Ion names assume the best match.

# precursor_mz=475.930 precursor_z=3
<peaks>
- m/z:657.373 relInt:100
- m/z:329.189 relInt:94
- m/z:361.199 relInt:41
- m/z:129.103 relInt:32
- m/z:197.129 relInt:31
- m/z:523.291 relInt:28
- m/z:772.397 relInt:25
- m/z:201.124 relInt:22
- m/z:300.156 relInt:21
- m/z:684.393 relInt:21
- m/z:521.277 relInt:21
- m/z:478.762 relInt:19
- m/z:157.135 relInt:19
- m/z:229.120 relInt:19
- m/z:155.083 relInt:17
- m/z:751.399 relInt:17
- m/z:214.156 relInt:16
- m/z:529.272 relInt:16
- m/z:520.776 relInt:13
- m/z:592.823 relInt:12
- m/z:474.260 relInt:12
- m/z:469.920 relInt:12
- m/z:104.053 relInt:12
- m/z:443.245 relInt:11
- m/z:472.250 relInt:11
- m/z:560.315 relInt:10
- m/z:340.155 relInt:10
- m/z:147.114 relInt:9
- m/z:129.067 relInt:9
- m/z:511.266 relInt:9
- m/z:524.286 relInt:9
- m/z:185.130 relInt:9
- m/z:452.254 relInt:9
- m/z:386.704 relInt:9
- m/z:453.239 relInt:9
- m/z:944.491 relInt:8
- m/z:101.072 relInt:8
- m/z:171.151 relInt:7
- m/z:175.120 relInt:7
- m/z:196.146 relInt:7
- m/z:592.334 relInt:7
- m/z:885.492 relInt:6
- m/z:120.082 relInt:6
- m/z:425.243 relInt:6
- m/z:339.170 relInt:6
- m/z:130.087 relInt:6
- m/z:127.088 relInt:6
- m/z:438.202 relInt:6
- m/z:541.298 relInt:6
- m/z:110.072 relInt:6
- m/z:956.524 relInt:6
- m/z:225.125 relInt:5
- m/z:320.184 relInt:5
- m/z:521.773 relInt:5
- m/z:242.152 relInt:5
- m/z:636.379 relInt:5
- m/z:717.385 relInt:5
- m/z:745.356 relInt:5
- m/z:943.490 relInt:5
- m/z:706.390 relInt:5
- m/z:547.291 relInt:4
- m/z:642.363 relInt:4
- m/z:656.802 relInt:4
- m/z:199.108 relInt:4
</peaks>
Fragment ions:
m/z 147.114: y1 +K
m/z 560.315: y5
m/z 657.373: y6 +P
m/z 329.189: y6^2
m/z 772.397: y7 +D
m/z 386.704: y7^2
m/z 885.492: y8 +I
m/z 443.245: y8^2
m/z 956.524: y9 +A
m/z 478.762: y9^2
m/z 592.823: y11^2 +DL
m/z 242.152: b2 +QI
m/z 541.298: b5 +DLA
m/z 129.103: y1-18
m/z 130.087: y1-17
m/z 320.184: y6-18^2
m/z 225.125: b2-17
m/z 339.170: b3-18
m/z 340.155: b3-17
m/z 452.254: b4-18
m/z 453.239: b4-17
m/z 523.291: b5-18
m/z 636.379: b6-18
m/z 751.399: b7-18
m/z 101.072: a1
m/z 214.156: a2
m/z 469.920: parent-18^3
m/z 127.088: internal PG-28
m/z 155.083: internal PG
m/z 157.135: internal LA-28
m/z 185.130: internal LA
m/z 201.124: internal ID-28
m/z 229.120: internal ID
m/z 300.156: internal DLA
m/z 511.266: internal PGRAE
What it could be:
1. QIDLAIDPGRAEK (99%)
Modified residues: none
Explained intensity: 67%
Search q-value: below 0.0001
Protein: Phosphomethylpyrimidine synthase (DEACI_0774, A0A8S0WLQ3)
Position in protein: 384-396

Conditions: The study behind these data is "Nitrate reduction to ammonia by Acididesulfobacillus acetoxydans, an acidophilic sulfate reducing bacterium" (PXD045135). The biological source of the sample is Acididesulfobacillus acetoxydans. Sample details: strain: DSM 29876; material: cells; medium: anoxic basal medium with glycerol and yeast extract; time: mid-exponential phase; treatment: sulfate as electron acceptor (20 mM sulfate). The proteins were cleaved with trypsin. MS instrument: Orbitrap Exploris 480 | fragmentation: HCD.